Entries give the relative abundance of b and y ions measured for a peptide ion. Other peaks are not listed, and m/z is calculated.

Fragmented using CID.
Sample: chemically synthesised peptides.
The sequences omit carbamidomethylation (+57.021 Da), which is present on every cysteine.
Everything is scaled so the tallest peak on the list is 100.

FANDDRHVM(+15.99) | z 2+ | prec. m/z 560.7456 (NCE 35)
MZ: 166.053, h: 14, annotation: y1;
MZ: 219.113, h: 11, annotation: b2;
MZ: 265.122, h: 13, annotation: y2;
MZ: 279.644, h: 1, annotation: y4++;
MZ: 333.156, h: 4, annotation: b3;
MZ: 337.158, h: 2, annotation: y5++;
MZ: 360.159, h: 2, annotation: b6++;
MZ: 394.671, h: 3, annotation: y6++;
MZ: 402.181, h: 7, annotation: y3;
MZ: 428.688, h: 40, annotation: b7++;
MZ: 448.183, h: 13, annotation: b4;
MZ: 451.693, h: 56, annotation: y7++;
MZ: 478.223, h: 100, annotation: b8++;
MZ: 487.211, h: 34, annotation: y8++;
MZ: 563.210, h: 1, annotation: b5;
MZ: 673.309, h: 21, annotation: y5;
MZ: 719.311, h: 8, annotation: b6;
MZ: 788.336, h: 12, annotation: y6;
MZ: 856.370, h: 43, annotation: b7;
MZ: 902.378, h: 20, annotation: y7;
MZ: 955.438, h: 53, annotation: b8;
MZ: 973.416, h: 4, annotation: y8

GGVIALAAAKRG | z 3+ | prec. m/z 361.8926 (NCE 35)
MZ: 115.050, h: 1, annotation: b2;
MZ: 214.119, h: 9, annotation: b3;
MZ: 216.140, h: 1, annotation: y4++;
MZ: 232.140, h: 1, annotation: y2;
MZ: 251.658, h: 1, annotation: y5++;
MZ: 287.177, h: 1, annotation: y6++;
MZ: 327.203, h: 5, annotation: b4;
MZ: 343.719, h: 6, annotation: y7++;
MZ: 360.235, h: 1, annotation: y3;
MZ: 379.238, h: 29, annotation: y8++;
MZ: 398.240, h: 1, annotation: b5;
MZ: 431.272, h: 1, annotation: y4;
MZ: 435.780, h: 100, annotation: y9++;
MZ: 485.314, h: 13, annotation: y10++;
MZ: 502.310, h: 1, annotation: y5;
MZ: 511.324, h: 1, annotation: b6;
MZ: 513.825, h: 1, annotation: y11++;
MZ: 573.347, h: 1, annotation: y6;
MZ: 582.361, h: 1, annotation: b7;
MZ: 653.398, h: 1, annotation: b8;
MZ: 686.431, h: 1, annotation: y7

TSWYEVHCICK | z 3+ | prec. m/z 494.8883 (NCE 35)
MZ: 147.113, h: 1, annotation: y1;
MZ: 154.075, h: 1, annotation: y2++;
MZ: 189.087, h: 6, annotation: b2;
MZ: 210.617, h: 1, annotation: y3++;
MZ: 307.143, h: 1, annotation: y2;
MZ: 359.162, h: 1, annotation: y5++;
MZ: 375.166, h: 1, annotation: b3;
MZ: 408.696, h: 4, annotation: y6++;
MZ: 420.228, h: 1, annotation: y3;
MZ: 452.203, h: 1, annotation: b7++;
MZ: 473.218, h: 2, annotation: y7++;
MZ: 532.219, h: 1, annotation: b8++;
MZ: 538.230, h: 1, annotation: b4;
MZ: 554.749, h: 23, annotation: y8++;
MZ: 580.258, h: 1, annotation: y4;
MZ: 647.789, h: 100, annotation: y9++;
MZ: 667.272, h: 1, annotation: b5;
MZ: 668.776, h: 1, annotation: b10++;
MZ: 691.305, h: 11, annotation: y10++;
MZ: 717.317, h: 1, annotation: y5;
MZ: 766.341, h: 1, annotation: b6;
MZ: 816.385, h: 1, annotation: y6;
MZ: 903.400, h: 1, annotation: b7;
MZ: 945.428, h: 1, annotation: y7;
MZ: 1108.491, h: 1, annotation: y8;
MZ: 1176.514, h: 1, annotation: b9

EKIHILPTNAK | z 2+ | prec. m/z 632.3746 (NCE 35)
MZ: 218.150, h: 2, annotation: y2;
MZ: 258.145, h: 11, annotation: b2;
MZ: 311.190, h: 1, annotation: b5++;
MZ: 322.192, h: 1, annotation: y6++;
MZ: 332.193, h: 4, annotation: y3;
MZ: 371.229, h: 32, annotation: b3;
MZ: 416.258, h: 2, annotation: b7++;
MZ: 433.241, h: 4, annotation: y4;
MZ: 447.264, h: 38, annotation: y8++;
MZ: 466.782, h: 2, annotation: b8++;
MZ: 503.806, h: 29, annotation: y9++;
MZ: 508.288, h: 24, annotation: b4;
MZ: 530.293, h: 100, annotation: y5;
MZ: 559.322, h: 10, annotation: b10++;
MZ: 567.853, h: 18, annotation: y10++;
MZ: 621.372, h: 35, annotation: b5;
MZ: 643.377, h: 91, annotation: y6;
MZ: 734.456, h: 38, annotation: b6;
MZ: 756.461, h: 73, annotation: y7;
MZ: 831.509, h: 1, annotation: b7;
MZ: 893.520, h: 85, annotation: y8;
MZ: 932.556, h: 1, annotation: b8;
MZ: 1006.604, h: 26, annotation: y9;
MZ: 1046.599, h: 4, annotation: b9;
MZ: 1117.636, h: 14, annotation: b10;
MZ: 1134.699, h: 16, annotation: y10

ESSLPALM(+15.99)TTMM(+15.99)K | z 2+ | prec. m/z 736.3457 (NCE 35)
MZ: 217.082, h: 1, annotation: b2;
MZ: 294.148, h: 2, annotation: y2;
MZ: 304.114, h: 2, annotation: b3;
MZ: 417.198, h: 5, annotation: b4;
MZ: 425.189, h: 3, annotation: y3;
MZ: 444.205, h: 1, annotation: y7++;
MZ: 514.251, h: 1, annotation: b5;
MZ: 526.236, h: 6, annotation: y4;
MZ: 528.250, h: 49, annotation: y9++;
MZ: 584.792, h: 9, annotation: y10++;
MZ: 585.288, h: 1, annotation: b6;
MZ: 627.284, h: 9, annotation: y5;
MZ: 628.308, h: 5, annotation: y11++;
MZ: 671.824, h: 4, annotation: y12++;
MZ: 698.372, h: 6, annotation: b7;
MZ: 774.319, h: 14, annotation: y6;
MZ: 845.407, h: 2, annotation: b8;
MZ: 887.404, h: 13, annotation: y7;
MZ: 946.455, h: 1, annotation: b9;
MZ: 958.441, h: 6, annotation: y8;
MZ: 1047.503, h: 1, annotation: b10;
MZ: 1055.493, h: 100, annotation: y9;
MZ: 1168.577, h: 2, annotation: y10;
MZ: 1178.543, h: 2, annotation: b11;
MZ: 1255.609, h: 1, annotation: y11;
MZ: 1325.579, h: 4, annotation: b12;
MZ: 1342.641, h: 1, annotation: y12

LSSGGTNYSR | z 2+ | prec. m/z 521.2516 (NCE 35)
MZ: 175.119, h: 3, annotation: y1;
MZ: 201.123, h: 22, annotation: b2;
MZ: 262.151, h: 13, annotation: y2;
MZ: 288.155, h: 1, annotation: b3;
MZ: 320.656, h: 2, annotation: y5++;
MZ: 345.177, h: 3, annotation: b4;
MZ: 349.167, h: 2, annotation: y6++;
MZ: 377.678, h: 1, annotation: y7++;
MZ: 402.198, h: 2, annotation: b5;
MZ: 421.194, h: 56, annotation: y8++;
MZ: 425.214, h: 14, annotation: y3;
MZ: 464.710, h: 17, annotation: y9++;
MZ: 503.246, h: 79, annotation: b6;
MZ: 539.257, h: 15, annotation: y4;
MZ: 617.289, h: 2, annotation: b7;
MZ: 640.305, h: 18, annotation: y5;
MZ: 697.326, h: 22, annotation: y6;
MZ: 754.348, h: 32, annotation: y7;
MZ: 780.352, h: 4, annotation: b8;
MZ: 841.380, h: 100, annotation: y8;
MZ: 867.384, h: 2, annotation: b9;
MZ: 928.412, h: 18, annotation: y9

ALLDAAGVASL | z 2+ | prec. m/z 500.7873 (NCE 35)
MZ: 185.128, h: 15, annotation: b2;
MZ: 219.134, h: 8, annotation: y2;
MZ: 290.171, h: 17, annotation: y3;
MZ: 298.213, h: 4, annotation: b3;
MZ: 389.239, h: 2, annotation: y4;
MZ: 413.239, h: 10, annotation: b4;
MZ: 446.261, h: 81, annotation: y5;
MZ: 484.277, h: 21, annotation: b5;
MZ: 517.298, h: 20, annotation: y6;
MZ: 555.314, h: 100, annotation: b6;
MZ: 588.335, h: 6, annotation: y7;
MZ: 612.335, h: 3, annotation: b7;
MZ: 703.362, h: 6, annotation: y8;
MZ: 711.404, h: 40, annotation: b8;
MZ: 782.441, h: 15, annotation: b9;
MZ: 816.446, h: 4, annotation: y9;
MZ: 869.473, h: 19, annotation: b10